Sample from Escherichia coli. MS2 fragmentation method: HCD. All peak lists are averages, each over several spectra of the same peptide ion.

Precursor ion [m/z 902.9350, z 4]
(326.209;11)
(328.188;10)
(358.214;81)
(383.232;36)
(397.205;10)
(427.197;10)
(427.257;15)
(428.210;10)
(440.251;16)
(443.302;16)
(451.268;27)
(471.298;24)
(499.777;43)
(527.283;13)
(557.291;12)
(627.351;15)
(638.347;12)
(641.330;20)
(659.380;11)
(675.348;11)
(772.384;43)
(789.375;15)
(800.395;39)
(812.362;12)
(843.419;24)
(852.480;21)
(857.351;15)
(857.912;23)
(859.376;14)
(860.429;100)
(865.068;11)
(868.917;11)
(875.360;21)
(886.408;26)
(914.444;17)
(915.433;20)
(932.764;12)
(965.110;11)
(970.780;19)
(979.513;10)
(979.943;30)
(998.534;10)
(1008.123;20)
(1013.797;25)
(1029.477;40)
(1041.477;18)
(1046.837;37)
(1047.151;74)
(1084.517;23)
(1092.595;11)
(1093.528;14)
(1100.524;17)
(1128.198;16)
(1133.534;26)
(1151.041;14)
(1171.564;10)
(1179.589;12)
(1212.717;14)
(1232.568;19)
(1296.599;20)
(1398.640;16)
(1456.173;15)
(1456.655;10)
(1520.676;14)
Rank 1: PLFIVENGFGAYDKVEDDGSINDDYRIDYLR
Posterior probability: 99%
Next best: none
Modified residues: none
Chemical formula: C162H238N40O54
Calculated mass: 3607.7107 Da
Intensity explained: 40%
Annotated peaks:
(326.209;11) (?)
(328.188;10) (?)
(358.214;81) (b3)
(383.232;36) (?)
(397.205;10) (?)
(427.197;10) (?)
(427.257;15) (?)
(428.210;10) (?)
(440.251;16) (?)
(443.302;16) (a4)
(451.268;27) (y3)
(471.298;24) (b4)
(499.777;43) (y7++)
(527.283;13) (?)
(557.291;12) (y8++)
(627.351;15) (?)
(638.347;12) (?)
(641.330;20) (?)
(659.380;11) (?)
(675.348;11) (?)
(772.384;43) (?)
(789.375;15) (?)
(800.395;39) (y13++)
(812.362;12) (?)
(843.419;24) (?)
(852.480;21) (?)
(857.351;15) (?)
(857.912;23) (y14++)
(859.376;14) (?)
(860.429;100) (?)
(865.068;11) (?)
(868.917;11) (?)
(875.360;21) (?)
(886.408;26) (?)
(914.444;17) (?)
(915.433;20) (y15++)
(932.764;12) (y24+++)
(965.110;11) (?)
(970.780;19) (y25+++)
(979.513;10) (?)
(979.943;30) (y16++)
(998.534;10) (y7)
(1008.123;20) (?)
(1013.797;25) (y26+++)
(1029.477;40) (y17++)
(1041.477;18) (?)
(1046.837;37) (?)
(1047.151;74) (?)
(1084.517;23) (y28+++)
(1092.595;11) (?)
(1093.528;14) (y18++)
(1100.524;17) (?)
(1128.198;16) (?)
(1133.534;26) (y29+++)
(1151.041;14) (y19++)
(1171.564;10) (?)
(1179.589;12) (?)
(1212.717;14) (?)
(1232.568;19) (y20++)
(1296.599;20) (y22++)
(1398.640;16) (y24++)
(1456.173;15) (?)
(1456.655;10) (?)
(1520.676;14) (?)